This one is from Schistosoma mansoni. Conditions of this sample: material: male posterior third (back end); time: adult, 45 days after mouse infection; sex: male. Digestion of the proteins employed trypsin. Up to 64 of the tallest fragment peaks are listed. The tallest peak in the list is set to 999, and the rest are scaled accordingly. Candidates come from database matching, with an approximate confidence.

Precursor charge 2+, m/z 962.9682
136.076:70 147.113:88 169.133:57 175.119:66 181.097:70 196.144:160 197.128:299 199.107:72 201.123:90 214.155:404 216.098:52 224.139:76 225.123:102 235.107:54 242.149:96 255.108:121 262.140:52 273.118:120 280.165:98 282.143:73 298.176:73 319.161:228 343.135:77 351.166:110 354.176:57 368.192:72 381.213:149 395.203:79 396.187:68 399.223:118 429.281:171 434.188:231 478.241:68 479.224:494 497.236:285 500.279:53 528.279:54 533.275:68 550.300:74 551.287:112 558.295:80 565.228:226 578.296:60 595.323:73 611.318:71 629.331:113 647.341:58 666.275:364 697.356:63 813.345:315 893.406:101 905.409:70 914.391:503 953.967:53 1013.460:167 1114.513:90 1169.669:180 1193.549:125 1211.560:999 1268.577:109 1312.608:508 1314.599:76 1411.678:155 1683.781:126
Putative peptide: QIGNTVTPTVTFTMDGDK
Estimated confidence: secure
Alternatives: none
Modifications: none
Precursor mass error: -1.5 ppm
Bonds covered: 14 of 17
Order not fixed by the main ion series: Q1-I2, G3-T5
Peak annotations: y1 (147.113); internal TP-H2O (181.097); internal TP (199.107); internal TV (201.123); a2 (214.155); internal NT (216.098); b2-H2O (224.139); b2-NH3 (225.123); b2 (242.149); internal GNT-H2O (255.108); y2 (262.140); internal GNT (273.118); internal VTP-H2O (280.165); b3-NH3 (282.143); internal VTP (298.176); y3 (319.161); b4-H2O (395.203); b4-NH3 (396.187); internal TVTP (399.223); y4 (434.188); b5-NH3 (497.236); y5 (565.228); b6-H2O (595.323); internal PTVTFT (647.341); y6 (666.275); b7-NH3 (697.356); y7 (813.345); y8 (914.391); prec-H2O++ (953.967); y9 (1013.460); y10 (1114.513); y11-H2O (1193.549); y11 (1211.560); y12 (1312.608); y13 (1411.678); y16 (1683.781)